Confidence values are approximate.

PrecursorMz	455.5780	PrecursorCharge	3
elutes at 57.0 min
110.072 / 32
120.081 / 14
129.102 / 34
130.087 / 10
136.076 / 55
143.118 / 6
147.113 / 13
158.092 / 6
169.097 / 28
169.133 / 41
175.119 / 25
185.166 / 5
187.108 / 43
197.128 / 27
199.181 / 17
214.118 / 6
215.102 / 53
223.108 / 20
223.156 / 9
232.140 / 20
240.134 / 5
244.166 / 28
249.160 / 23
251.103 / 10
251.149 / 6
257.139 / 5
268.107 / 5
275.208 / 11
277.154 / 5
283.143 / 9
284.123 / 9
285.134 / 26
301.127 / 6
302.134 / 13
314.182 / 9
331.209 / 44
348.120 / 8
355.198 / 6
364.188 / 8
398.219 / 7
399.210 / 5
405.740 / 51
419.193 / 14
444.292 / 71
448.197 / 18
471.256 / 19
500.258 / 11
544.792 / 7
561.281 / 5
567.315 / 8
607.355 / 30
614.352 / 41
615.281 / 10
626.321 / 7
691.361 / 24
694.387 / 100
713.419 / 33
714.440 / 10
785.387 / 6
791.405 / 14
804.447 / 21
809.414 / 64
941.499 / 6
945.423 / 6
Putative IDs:
1) LYKC(+57.02)VSQ(+0.98)IQPK | 65%
2) LYKC(+57.02)VSQIQ(+0.98)PK | 35%
Same sequence; the site is what is uncertain.
Protein match: Deoxynucleoside triphosphate triphosphohydrolase SAMHD1 (DPMN_171769, A0A9D4IFG0); Position in protein: 458-468; Precursor neutral mass: 1363.712 Da
Fragment assignments (top candidate): 129.102 is y1-H2O, 130.087 is y1-NH3, 136.076 is imm(Y), 147.113 is y1, 244.166 is y2, 249.160 is a2, 277.154 is b2, 283.143 is b4 2+, 355.198 is y3-NH3, 544.792 is y9 2+, 561.281 is b9 2+, 614.352 is y5, 626.321 is y10 2+

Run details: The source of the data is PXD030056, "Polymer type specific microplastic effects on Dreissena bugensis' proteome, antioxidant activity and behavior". In terms of species, the sample is from Dreissena rostriformis bugensis. Enzyme used for proteolysis: trypsin. Tandem mass spectra were obtained on Q Exactive HF-X.